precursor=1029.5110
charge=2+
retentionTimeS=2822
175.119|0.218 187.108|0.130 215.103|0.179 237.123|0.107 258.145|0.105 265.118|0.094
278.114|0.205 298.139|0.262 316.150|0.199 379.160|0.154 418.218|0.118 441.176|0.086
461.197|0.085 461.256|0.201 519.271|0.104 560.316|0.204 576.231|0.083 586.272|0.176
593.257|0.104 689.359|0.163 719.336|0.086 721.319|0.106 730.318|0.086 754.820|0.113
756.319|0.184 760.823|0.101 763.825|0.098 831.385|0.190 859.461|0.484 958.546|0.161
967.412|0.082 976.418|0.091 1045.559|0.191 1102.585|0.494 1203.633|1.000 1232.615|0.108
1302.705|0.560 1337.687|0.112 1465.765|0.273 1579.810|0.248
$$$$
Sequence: DVTYNYVTGSVGLEVGAASR, 0.99
Elemental formula: C89H140N24O32
Error: +0.4 ppm
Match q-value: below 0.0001
Source protein: Outer membrane protein beta-barrel domain-containing protein (MXAN_6366, Q1CYN3)
Protein's organism: Myxococcus xanthus
Neutral mass: 2057.007 Da
Peak identities:
175.119	y1
187.108	a2
215.103	b2
237.123	int TY-CO
258.145	int VTG
265.118	int TY
278.114	int YN
298.139	b3-H2O
316.150	b3
379.160	int TYN
441.176	int YNY
560.316	y6
576.231	b5-NH3
593.257	b5
689.359	y7
756.319	b6
859.461	y9
1045.559	y11
1102.585	y12
1203.633	y13
1302.705	y14
1465.765	y15
1579.810	y16

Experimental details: Material from Myxococcus xanthus DK 1622 was analysed. For digestion, trypsin was used. Spectrometer: Q Exactive.